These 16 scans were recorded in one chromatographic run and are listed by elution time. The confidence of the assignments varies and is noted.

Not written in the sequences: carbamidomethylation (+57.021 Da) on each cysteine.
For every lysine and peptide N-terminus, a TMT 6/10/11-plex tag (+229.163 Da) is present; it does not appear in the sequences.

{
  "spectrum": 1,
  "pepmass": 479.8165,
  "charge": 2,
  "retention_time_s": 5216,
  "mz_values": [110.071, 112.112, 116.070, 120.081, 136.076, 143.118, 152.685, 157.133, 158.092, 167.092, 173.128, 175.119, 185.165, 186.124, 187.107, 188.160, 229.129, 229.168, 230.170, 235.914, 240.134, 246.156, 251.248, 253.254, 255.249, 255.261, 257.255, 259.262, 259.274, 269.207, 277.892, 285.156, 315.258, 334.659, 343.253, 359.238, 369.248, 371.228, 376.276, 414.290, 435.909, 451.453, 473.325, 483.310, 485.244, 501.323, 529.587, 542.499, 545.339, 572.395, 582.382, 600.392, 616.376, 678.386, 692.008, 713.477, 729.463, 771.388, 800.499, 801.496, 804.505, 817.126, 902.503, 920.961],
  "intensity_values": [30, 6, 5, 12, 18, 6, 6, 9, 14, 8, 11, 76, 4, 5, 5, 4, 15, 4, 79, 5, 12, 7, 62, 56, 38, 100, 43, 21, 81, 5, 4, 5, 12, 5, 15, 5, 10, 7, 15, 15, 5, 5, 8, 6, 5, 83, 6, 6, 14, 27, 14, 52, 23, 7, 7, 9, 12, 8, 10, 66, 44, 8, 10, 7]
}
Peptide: IASVIAR (0.85)
Identified fragments: 158.09 y1-NH3 | 175.12 y1 | 229.13 y2-NH3 | 230.17 tag ion | 246.16 y2 | 315.26 a1 | 343.25 b1 | 359.24 y3 | 371.23 ASVI internal | 414.29 b2 | 473.33 a3 | 483.31 b3-H2O | 501.32 b3 | 545.34 y5 | 572.40 a4 | 582.38 b4-H2O | 600.39 b4 | 616.38 y6 | 713.48 b5

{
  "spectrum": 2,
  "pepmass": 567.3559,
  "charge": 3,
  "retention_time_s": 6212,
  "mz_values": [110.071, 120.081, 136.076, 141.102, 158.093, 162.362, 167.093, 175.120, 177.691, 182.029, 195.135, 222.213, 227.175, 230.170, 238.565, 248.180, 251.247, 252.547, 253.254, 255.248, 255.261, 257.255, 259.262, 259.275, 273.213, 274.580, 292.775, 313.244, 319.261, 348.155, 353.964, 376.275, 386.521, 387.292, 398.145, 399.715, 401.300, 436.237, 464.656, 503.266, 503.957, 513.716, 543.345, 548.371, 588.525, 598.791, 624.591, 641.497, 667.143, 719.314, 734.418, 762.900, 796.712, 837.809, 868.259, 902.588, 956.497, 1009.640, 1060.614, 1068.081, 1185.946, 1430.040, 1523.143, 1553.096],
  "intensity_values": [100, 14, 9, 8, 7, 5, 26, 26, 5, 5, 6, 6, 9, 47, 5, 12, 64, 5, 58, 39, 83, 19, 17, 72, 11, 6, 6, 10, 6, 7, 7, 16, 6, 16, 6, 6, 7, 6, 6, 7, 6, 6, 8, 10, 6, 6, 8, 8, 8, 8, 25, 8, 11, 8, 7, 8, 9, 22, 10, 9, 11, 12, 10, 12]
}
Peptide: not identified

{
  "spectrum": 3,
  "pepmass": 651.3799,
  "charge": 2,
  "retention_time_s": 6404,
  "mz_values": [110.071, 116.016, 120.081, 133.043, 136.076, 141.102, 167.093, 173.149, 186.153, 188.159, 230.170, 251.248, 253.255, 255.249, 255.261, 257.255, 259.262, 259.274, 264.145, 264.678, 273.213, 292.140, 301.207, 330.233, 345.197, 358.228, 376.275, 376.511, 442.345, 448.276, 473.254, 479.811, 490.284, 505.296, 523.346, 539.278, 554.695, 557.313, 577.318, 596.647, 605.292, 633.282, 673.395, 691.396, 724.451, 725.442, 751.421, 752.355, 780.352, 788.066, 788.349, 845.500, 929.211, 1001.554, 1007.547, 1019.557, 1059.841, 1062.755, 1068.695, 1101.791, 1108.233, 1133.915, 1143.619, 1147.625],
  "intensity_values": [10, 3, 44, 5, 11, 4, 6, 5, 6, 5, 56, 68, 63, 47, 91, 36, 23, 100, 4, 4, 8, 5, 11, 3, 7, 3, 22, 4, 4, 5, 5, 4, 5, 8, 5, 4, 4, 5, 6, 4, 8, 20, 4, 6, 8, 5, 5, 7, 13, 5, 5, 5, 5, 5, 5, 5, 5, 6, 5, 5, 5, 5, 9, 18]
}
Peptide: AFETTFK (0.45)
Identified fragments: 120.08 F immonium | 230.17 tag ion | 273.21 a1 | 301.21 b1 | 376.28 y1 | 448.28 b2 | 523.35 y2 | 577.32 b3 | 725.44 y4 | 1001.55 y6

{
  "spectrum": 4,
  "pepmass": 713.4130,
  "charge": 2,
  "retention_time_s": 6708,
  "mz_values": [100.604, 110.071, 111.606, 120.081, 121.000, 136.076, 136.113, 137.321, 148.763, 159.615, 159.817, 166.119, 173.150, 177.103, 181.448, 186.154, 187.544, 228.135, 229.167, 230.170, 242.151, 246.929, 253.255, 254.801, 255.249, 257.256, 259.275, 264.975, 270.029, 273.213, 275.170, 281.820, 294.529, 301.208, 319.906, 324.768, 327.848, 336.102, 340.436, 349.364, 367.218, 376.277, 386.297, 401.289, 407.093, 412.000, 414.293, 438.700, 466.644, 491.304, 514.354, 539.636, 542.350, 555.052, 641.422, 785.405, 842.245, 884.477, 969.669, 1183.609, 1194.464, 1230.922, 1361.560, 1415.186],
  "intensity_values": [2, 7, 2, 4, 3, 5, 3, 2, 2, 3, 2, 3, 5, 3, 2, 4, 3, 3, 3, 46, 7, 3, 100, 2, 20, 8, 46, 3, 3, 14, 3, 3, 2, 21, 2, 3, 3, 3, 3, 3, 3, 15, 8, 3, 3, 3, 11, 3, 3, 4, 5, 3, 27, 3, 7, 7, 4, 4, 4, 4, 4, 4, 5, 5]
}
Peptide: AIQVYMDK (0.75)
Identified fragments: 136.08 Y immonium | 230.17 tag ion | 273.21 a1 | 301.21 b1 | 376.28 y1 | 386.30 a2 | 414.29 b2 | 491.30 y2 | 514.35 a3 | 542.35 b3 | 641.42 b4 | 785.41 y4 | 884.48 y5

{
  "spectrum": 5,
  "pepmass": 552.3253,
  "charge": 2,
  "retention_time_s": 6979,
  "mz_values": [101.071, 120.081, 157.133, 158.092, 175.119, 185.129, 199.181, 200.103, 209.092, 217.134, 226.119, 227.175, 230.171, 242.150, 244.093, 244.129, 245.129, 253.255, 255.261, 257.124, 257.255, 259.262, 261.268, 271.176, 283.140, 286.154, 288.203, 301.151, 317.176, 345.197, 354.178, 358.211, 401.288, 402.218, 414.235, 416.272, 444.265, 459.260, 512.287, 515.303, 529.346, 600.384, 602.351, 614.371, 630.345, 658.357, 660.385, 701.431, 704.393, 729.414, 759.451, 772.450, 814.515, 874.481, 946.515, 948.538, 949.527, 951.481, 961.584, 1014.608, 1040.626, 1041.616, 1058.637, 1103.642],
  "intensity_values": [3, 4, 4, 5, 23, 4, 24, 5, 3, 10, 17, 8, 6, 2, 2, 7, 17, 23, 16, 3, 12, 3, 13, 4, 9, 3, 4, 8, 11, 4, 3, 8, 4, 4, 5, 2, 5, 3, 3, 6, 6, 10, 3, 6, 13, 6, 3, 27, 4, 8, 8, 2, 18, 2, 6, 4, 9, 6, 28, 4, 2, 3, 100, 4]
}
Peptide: DVWVLSR (0.60)
Identified fragments: 158.09 y1-NH3 | 175.12 y1 | 230.17 tag ion | 345.20 b1 | 358.21 y3-NH3 | 416.27 a2 | 444.27 b2 | 602.35 a3 | 630.35 b3 | 660.39 y5 | 729.41 b4 | 759.45 y6 | 1103.64 precursor

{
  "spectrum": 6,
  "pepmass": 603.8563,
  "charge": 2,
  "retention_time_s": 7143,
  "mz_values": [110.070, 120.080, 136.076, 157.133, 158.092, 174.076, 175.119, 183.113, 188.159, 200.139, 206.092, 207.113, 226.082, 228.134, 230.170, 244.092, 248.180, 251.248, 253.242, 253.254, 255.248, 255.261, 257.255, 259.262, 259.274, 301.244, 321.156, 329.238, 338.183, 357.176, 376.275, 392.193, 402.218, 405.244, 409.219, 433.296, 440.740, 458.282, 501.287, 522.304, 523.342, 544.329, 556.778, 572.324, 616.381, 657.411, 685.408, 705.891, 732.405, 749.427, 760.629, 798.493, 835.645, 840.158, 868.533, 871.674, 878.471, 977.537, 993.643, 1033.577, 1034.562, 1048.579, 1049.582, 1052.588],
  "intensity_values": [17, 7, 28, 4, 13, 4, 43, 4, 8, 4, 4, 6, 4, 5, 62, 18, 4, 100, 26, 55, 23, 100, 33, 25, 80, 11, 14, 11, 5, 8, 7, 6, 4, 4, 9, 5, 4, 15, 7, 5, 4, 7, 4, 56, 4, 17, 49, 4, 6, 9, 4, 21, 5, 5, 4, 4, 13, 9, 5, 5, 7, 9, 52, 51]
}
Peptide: VEGGILAYR (0.60); alternatively VEGGIALYR (0.15)
Identified fragments, taking the likeliest candidate: 136.08 Y immonium | 158.09 y1-NH3 | 175.12 y1 | 226.08 EGG-H2O internal | 228.13 GGI internal | 230.17 tag ion | 244.09 EGG internal | 301.24 a1 | 321.16 y2-NH3 | 329.24 b1 | 338.18 y2 | 357.18 EGGI internal | 392.19 y3-NH3 | 409.22 y3 | 458.28 b2 | 522.30 y4 | 544.33 a4 | 572.32 b4 | 657.41 a5 | 685.41 b5 | 732.41 y7-NH3 | 749.43 y7 | 798.49 b6 | 878.47 y8

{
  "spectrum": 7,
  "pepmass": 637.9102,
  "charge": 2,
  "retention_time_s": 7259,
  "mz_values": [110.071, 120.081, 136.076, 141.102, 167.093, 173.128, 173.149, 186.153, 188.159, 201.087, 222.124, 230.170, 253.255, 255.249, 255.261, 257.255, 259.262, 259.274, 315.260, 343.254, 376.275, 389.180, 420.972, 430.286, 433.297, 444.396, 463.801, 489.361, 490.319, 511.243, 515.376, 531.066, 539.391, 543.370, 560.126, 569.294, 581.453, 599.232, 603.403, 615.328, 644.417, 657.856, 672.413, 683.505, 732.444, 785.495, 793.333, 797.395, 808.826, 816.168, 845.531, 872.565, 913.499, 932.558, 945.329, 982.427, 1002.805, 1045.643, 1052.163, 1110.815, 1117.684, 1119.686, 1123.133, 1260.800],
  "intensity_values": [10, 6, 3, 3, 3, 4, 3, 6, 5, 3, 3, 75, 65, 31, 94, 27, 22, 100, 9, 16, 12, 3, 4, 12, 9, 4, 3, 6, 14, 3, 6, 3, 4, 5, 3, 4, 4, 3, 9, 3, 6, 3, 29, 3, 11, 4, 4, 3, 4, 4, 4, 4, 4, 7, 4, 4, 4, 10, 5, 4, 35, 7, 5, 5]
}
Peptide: LSLELGGK (0.95)
Identified fragments: 230.17 tag ion | 315.26 a1 | 343.25 b1 | 376.28 y1 | 430.29 b2 | 433.30 y2 | 490.32 y3 | 515.38 a3 | 543.37 b3 | 603.40 y4 | 644.42 a4 | 672.41 b4 | 732.44 y5 | 785.50 b5 | 845.53 y6 | 932.56 y7

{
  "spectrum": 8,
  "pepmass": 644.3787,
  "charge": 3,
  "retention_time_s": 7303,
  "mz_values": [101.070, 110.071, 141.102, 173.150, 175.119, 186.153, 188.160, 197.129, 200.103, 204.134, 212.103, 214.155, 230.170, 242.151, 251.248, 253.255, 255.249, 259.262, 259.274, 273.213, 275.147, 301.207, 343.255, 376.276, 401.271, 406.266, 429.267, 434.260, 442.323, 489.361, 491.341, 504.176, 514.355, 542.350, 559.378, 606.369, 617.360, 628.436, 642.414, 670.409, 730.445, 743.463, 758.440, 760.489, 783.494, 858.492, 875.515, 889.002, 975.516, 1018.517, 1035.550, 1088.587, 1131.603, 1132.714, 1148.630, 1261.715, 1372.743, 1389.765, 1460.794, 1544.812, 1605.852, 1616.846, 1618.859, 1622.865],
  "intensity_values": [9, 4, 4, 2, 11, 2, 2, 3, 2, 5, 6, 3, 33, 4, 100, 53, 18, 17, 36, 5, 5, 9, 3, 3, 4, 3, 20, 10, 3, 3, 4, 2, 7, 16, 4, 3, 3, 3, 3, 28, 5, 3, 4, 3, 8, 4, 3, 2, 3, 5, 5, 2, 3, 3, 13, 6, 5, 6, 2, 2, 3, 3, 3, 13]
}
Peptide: AQLQILCDDLKR (0.99)
Identified fragments: 101.07 Q immonium | 175.12 y1 | 230.17 tag ion | 273.21 a1 | 301.21 b1 | 401.27 a2 | 429.27 b2 | 504.18 LCDD internal | 514.36 a3 | 542.35 b3 | 628.44 y3-NH3 | 642.41 a4 | 670.41 b4 | 743.46 y4-NH3 | 760.49 y4 | 783.49 b5 | 858.49 y5-NH3 | 875.52 y5 | 1018.52 y6-NH3 | 1035.55 y6 | 1131.60 y7-NH3 | 1148.63 y7 | 1261.72 y8 | 1372.74 y9-NH3 | 1389.77 y9

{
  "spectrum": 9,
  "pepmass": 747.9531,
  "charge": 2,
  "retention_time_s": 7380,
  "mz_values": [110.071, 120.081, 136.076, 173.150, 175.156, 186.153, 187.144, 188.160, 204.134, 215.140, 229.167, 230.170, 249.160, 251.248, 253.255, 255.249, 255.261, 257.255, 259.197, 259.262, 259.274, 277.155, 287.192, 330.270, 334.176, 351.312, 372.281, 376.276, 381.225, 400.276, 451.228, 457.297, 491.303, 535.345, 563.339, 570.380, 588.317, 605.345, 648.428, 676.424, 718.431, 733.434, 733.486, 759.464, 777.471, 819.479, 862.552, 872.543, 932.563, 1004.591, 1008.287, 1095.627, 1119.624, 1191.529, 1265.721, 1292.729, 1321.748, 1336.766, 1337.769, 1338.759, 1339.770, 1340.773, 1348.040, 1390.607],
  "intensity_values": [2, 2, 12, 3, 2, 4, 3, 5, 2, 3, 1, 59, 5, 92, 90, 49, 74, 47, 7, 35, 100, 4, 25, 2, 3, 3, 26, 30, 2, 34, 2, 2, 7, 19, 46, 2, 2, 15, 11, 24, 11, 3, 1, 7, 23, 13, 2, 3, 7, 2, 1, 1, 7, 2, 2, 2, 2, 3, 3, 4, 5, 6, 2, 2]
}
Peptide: GLYITINDK (0.99)
Identified fragments: 136.08 Y immonium | 230.17 tag ion | 259.20 a1 | 287.19 b1 | 372.28 a2 | 376.28 y1 | 400.28 b2 | 491.30 y2 | 535.35 a3 | 563.34 b3 | 588.32 y3-NH3 | 605.35 y3 | 648.43 a4 | 676.42 b4 | 718.43 y4 | 759.46 b5-H2O | 777.47 b5 | 819.48 y5 | 872.54 b6-H2O | 932.56 y6 | 1004.59 b7 | 1095.63 y7 | 1119.62 b8

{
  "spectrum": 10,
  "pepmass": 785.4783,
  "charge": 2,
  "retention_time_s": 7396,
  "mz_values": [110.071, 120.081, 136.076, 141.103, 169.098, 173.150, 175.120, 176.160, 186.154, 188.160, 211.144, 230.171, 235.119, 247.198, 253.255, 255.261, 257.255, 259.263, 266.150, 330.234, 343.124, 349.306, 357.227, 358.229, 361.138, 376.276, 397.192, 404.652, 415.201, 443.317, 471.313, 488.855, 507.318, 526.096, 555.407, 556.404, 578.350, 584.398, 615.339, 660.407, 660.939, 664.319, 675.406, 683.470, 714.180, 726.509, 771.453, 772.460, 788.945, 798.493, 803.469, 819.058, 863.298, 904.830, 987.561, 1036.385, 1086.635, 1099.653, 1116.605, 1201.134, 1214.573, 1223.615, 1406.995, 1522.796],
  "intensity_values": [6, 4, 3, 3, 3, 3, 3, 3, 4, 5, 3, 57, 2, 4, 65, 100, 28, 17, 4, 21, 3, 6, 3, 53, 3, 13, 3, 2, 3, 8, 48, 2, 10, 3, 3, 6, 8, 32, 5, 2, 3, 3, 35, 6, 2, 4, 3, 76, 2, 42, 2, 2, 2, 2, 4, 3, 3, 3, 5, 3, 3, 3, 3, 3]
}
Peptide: QLIVDPPAMK (0.99)
Identified fragments: 141.10 PA-CO internal | 169.10 PA internal | 230.17 tag ion | 266.15 PPA internal | 330.23 a1 | 358.23 b1 | 376.28 y1 | 397.19 PPAM internal | 443.32 a2 | 471.31 b2 | 507.32 y2 | 556.40 a3 | 578.35 y3 | 584.40 b3 | 675.41 y4 | 683.47 b4 | 772.46 y5 | 798.49 b5

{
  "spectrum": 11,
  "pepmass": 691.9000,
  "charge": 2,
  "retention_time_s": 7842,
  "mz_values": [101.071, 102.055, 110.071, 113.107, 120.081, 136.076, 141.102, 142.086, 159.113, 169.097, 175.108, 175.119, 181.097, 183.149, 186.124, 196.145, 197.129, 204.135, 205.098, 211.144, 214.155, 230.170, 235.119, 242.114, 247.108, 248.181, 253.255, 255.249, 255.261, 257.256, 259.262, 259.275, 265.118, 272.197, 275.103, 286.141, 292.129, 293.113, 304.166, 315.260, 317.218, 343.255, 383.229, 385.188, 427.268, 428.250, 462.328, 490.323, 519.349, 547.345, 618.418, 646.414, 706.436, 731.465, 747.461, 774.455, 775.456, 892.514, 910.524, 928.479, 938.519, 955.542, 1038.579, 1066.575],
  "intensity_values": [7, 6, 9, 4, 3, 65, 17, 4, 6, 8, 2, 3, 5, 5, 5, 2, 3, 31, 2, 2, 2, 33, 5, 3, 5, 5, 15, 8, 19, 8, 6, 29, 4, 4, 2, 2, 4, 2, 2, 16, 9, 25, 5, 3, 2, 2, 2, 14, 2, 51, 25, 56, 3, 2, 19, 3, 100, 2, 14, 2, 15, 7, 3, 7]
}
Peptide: no confident match

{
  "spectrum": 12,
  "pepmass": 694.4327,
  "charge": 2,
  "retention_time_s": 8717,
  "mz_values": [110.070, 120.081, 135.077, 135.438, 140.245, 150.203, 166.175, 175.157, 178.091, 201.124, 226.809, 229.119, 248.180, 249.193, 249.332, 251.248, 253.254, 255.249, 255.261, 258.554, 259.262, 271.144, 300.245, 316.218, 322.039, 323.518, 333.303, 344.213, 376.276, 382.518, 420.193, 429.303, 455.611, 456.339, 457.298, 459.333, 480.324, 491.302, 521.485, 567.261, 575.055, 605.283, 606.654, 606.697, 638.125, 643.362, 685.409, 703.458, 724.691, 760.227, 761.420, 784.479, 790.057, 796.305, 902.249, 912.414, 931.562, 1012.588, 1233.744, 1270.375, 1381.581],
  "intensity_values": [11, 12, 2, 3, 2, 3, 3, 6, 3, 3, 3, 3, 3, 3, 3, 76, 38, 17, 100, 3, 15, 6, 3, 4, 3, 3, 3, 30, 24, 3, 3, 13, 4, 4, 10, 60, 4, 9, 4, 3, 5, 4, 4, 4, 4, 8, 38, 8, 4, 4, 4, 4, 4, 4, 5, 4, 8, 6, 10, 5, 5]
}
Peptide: NLLDVIDK (0.75)
Identified fragments: 316.22 a1 | 344.21 b1 | 376.28 y1 | 429.30 a2 | 457.30 b2 | 491.30 y2 | 685.41 b4 | 703.46 y4 | 784.48 b5 | 931.56 y6 | 1012.59 b7

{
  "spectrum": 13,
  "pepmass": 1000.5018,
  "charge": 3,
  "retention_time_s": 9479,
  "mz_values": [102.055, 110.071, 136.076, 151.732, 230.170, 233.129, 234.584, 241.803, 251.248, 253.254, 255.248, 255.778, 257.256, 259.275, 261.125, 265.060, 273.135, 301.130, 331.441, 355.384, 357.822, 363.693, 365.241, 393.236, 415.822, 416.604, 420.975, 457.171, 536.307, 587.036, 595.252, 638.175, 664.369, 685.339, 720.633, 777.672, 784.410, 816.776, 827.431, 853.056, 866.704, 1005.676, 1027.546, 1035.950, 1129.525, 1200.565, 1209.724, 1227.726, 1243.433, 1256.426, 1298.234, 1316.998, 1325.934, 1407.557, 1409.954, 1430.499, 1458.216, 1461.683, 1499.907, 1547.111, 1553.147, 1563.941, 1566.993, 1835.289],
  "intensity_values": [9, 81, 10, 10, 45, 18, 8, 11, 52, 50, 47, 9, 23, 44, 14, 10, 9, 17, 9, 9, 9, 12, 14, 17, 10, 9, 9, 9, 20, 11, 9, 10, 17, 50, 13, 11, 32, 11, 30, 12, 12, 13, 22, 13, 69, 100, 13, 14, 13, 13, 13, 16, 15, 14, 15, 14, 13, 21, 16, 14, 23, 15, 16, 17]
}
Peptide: YYEVTDEAPYVHYLSLYQCK (0.90)
Identified fragments: 102.06 E immonium | 110.07 H immonium | 136.08 Y immonium | 230.17 tag ion | 365.24 a1 | 393.24 b1 | 536.31 y2 | 664.37 y3 | 685.34 b3 | 784.41 b4 | 827.43 y4 | 1027.55 y6 | 1129.53 b7 | 1200.57 b8

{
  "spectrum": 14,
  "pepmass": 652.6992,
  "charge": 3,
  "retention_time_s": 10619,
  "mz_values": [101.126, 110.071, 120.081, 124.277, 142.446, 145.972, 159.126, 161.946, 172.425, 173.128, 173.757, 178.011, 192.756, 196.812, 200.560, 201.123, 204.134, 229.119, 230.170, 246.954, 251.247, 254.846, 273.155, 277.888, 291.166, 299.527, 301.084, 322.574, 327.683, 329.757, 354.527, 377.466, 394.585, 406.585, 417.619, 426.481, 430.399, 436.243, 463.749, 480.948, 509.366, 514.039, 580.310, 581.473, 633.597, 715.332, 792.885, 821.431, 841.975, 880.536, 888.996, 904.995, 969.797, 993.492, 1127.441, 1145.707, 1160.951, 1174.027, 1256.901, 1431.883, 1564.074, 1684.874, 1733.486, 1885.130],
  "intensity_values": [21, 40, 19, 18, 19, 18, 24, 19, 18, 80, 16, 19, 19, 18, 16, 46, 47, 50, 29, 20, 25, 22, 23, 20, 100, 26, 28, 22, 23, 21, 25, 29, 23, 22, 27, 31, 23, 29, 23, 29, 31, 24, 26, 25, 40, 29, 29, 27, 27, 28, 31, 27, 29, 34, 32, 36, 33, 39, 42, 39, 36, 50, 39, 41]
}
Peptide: no confident match

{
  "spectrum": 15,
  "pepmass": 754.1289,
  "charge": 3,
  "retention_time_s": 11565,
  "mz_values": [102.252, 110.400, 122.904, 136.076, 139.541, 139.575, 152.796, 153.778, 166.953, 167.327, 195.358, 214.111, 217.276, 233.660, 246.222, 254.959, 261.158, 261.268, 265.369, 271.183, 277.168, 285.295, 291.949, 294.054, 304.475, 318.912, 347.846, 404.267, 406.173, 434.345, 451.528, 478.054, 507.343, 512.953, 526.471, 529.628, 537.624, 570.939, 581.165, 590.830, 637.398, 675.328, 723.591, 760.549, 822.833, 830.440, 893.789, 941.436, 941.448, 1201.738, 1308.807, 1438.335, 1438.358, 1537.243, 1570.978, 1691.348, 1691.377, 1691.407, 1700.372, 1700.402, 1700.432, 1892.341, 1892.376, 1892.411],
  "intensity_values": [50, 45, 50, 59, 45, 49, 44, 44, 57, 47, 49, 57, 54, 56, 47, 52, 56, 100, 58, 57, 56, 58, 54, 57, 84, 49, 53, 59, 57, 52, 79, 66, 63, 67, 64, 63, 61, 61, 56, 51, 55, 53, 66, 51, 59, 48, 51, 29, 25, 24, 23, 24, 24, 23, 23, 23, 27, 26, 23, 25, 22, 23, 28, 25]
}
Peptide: unknown

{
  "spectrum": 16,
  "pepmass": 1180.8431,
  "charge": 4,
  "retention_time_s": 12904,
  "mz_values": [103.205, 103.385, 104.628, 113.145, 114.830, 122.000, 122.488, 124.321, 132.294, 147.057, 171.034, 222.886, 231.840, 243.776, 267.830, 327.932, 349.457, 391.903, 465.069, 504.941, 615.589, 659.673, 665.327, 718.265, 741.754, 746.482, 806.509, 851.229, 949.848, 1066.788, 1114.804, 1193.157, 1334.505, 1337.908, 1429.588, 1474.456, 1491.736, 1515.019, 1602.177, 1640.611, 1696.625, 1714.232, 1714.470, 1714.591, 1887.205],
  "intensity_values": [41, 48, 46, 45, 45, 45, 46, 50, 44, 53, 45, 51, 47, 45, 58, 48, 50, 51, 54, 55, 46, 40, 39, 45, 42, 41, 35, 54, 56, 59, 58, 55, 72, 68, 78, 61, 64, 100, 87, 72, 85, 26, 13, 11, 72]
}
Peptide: DHVAYTM[+15.9949]AKYGM[+15.9949]SMCVLGMSEELKGDGIAVNALWPR (0.10); alternatively DHVAYTM[+15.9949]AKYGMSM[+15.9949]CVLGMSEELKGDGIAVNALWPR (0.10); alternatively DHVAYTMAKYGM[+15.9949]SM[+15.9949]CVLGMSEELKGDGIAVNALWPR (0.10); alternatively DHVAYTM[+15.9949]AKYGMSMCVLGM[+15.9949]SEELKGDGIAVNALWPR (0.10)
Identified fragments, taking the likeliest candidate: 1193.16 y20++

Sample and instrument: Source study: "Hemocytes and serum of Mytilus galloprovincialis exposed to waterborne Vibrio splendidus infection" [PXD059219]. The material is from Mytilus galloprovincialis. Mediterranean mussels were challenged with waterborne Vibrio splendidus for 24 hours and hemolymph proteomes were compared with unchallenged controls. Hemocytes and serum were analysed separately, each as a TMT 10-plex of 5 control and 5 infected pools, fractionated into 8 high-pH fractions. Recorded for this sample: run type: fraction series; material: hemocytes; tmt mix: 5 control and 5 Vibrio splendidus infected pools; fraction: high pH fraction 6. Digestion protease: trypsin. MS/MS acquired on LTQ Orbitrap Elite.